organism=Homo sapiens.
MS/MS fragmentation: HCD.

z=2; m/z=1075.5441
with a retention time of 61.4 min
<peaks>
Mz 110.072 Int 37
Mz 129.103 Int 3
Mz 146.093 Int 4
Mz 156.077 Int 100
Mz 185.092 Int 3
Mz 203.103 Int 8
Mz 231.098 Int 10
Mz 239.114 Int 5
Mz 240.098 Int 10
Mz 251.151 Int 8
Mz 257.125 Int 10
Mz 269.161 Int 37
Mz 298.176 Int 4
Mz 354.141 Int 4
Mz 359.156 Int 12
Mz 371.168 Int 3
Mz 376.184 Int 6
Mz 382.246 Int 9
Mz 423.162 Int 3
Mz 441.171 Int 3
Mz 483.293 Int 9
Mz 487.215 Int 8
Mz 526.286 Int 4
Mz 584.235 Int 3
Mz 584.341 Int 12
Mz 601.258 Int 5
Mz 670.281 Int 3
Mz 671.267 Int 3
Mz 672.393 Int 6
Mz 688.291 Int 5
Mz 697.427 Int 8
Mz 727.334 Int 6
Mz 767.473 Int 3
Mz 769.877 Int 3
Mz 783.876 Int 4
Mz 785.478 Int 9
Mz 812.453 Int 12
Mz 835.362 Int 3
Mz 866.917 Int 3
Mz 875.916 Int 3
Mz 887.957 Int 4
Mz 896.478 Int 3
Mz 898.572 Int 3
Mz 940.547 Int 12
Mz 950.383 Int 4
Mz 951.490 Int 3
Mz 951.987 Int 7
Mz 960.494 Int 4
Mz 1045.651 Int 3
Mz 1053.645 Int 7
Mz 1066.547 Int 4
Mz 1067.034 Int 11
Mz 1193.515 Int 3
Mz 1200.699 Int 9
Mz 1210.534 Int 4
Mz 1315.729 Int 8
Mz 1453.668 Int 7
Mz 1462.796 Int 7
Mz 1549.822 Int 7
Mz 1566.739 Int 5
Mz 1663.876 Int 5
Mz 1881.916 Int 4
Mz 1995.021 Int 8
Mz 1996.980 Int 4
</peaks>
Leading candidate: TEQQNSFDFLKDITTLLH
Conf.: near certain, 99%
Molecular formula: C96H148N24O32 | Mass error: +2.1 ppm | Backbone bonds with an ion: 15 of 17 | Organism: Homo sapiens
Interpreted peaks: 156.077 (y1), 269.161 (y2), 382.246 (y3), 483.293 (y4), 584.341 (y5), 697.427 (y6), 812.453 (y7), 940.547 (y8), 1200.699 (y10), 1315.729 (y11), 1462.796 (y12), 1549.822 (y13), 1663.876 (y14), 960.494 (y16(2+)), 231.098 (b2), 359.156 (b3), 487.215 (b4), 601.258 (b5), 688.291 (b6), 835.362 (b7), 950.383 (b8), 1210.534 (b10), 1453.668 (b12), 727.334 (b12(2+)), 1566.739 (b13), 783.876 (b13(2+)), 1881.916 (b16), 1995.021 (b17), 251.151 (y2-H2O), 887.957 (y15-NH3(2+)), 951.490 (y16-H2O(2+)), 951.987 (y16-NH3(2+)), 584.235 (b5-NH3), 670.281 (b6-H2O), 671.267 (b6-NH3), 1193.515 (b10-NH3), 875.916 (b15-H2O(2+)), 203.103 (a2), 1066.547 (parent-H2O(2+)), 1067.034 (parent-NH3(2+)), 257.125 (internal-QQ), 371.168 (internal-QQN), 110.072 (immonium H)